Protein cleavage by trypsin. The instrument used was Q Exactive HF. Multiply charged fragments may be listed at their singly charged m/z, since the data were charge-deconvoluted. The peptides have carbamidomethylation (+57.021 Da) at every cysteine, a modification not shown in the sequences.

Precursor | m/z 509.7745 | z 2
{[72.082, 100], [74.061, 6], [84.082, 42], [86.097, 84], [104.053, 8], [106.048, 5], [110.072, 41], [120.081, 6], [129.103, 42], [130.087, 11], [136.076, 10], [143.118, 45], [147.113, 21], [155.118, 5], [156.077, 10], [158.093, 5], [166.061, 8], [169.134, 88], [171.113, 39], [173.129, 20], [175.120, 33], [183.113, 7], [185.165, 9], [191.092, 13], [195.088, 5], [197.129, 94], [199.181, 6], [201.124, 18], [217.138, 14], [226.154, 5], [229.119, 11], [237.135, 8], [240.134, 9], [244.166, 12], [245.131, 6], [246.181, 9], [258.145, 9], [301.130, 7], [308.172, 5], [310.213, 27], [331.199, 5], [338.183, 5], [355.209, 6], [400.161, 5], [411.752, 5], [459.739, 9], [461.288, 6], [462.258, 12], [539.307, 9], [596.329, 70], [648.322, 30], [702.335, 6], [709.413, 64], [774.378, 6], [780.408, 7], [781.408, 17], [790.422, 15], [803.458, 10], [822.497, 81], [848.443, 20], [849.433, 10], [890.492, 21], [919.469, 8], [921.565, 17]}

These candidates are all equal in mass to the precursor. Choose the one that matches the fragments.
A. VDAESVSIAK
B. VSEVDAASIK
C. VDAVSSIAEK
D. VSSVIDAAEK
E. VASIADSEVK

E - VASIADSEVK. Compare the matched b and y ions: 2 for A, 2 for B, 2 for C, 2 for D and 8 for E.

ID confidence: firm, 99%
Annotated peaks:
imm(V): 72.082
imm(K-NH3): 84.082
imm(L/I): 86.097
y1-H2O: 129.103
y1-NH3: 130.087
a2: 143.118
y1: 147.113
b2: 171.113
b3-H2O: 240.134
y2: 246.181
b3: 258.145
y4: 462.258
y6: 648.322
y8: 848.443
y9: 919.469